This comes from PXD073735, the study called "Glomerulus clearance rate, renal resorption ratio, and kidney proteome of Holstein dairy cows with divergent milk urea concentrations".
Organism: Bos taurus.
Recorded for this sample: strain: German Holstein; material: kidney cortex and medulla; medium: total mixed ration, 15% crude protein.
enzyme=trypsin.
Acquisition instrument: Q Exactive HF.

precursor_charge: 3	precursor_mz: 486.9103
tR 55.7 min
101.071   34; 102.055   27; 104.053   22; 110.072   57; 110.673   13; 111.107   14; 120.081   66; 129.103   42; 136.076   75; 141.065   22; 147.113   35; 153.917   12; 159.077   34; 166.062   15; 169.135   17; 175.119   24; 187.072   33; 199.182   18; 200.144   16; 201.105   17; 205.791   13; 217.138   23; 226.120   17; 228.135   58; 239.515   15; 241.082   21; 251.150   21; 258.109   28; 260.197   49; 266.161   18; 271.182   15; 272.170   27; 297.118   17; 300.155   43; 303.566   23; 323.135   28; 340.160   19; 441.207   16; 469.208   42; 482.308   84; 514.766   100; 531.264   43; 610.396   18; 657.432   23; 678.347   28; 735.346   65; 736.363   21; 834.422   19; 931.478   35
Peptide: GEIMPPVGFNQNR [99%]
Chemical formula: C63H99N19O19S
Calculated monoisotopic mass: 1457.7085 Da
Precursor mass error: +0.4 ppm
Matched intensity: 32%
From protein: ACOT2 protein (ACOT2, A6QQA9)
Residues: 312-324
Taxon: Bos taurus
Stretches of unproven order: G1-E2, V7-F9, N10-N12
Peak annotations:
ion	m/z
imm. Q	101.071
imm. E	102.055
imm. M	104.053
imm. F	120.081
a2	159.077
y1	175.119
b2	187.072
b3	300.155
y9++	514.766
y4	531.264
y7	834.422
y8	931.478